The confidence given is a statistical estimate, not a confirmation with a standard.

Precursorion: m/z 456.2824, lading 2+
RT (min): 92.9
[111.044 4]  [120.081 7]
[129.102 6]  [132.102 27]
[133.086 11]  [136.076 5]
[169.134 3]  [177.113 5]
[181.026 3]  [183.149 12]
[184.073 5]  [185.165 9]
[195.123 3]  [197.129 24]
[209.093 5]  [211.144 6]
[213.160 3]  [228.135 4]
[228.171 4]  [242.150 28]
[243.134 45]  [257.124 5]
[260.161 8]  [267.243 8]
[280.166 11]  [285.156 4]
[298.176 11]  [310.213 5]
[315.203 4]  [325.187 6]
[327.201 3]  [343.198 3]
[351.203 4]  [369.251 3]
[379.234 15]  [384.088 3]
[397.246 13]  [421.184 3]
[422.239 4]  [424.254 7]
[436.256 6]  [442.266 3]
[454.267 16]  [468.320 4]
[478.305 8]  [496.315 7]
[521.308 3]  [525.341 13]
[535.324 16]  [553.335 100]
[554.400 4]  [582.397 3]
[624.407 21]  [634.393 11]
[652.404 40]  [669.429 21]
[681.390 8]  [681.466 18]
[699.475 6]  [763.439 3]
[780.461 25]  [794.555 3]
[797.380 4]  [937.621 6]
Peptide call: VPLSVGVQL
Match confidence: fairly high
Other contenders: -
Modifications: none
Elemental formula: C42H74N10O12
Calculated mass: 910.5488 Da
Intensity explained: 71%
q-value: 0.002
Observed mass: 910.550 Da
Order not shown by the fragments: V1-P2
Labelled peaks:
mz,ion
132.10,y1
169.13,a2
183.15,int(PL-CO)
197.13,b2
211.14,int(PL)
228.14,int(VQ)
242.15,y2-H2O
243.13,y2-NH3
260.16,y2
280.17,int(PLS-H2O)
285.16,int(GVQ)
298.18,int(PLS)
310.21,b3
343.20,int(SVGV)
369.25,a4
379.23,b4-H2O
397.25,b4
454.27,int(PLSVG)
468.32,a5
478.31,b5-H2O
496.32,b5
525.34,a6
535.32,b6-H2O
553.34,b6
624.41,a7
634.39,b7-H2O
652.40,b7
763.44,b8-NH3
780.46,b8

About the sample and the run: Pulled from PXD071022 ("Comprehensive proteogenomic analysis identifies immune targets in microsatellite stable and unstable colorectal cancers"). Biological source: Homo sapiens. No protease was added before measurement. Instrument used: Orbitrap Ascend.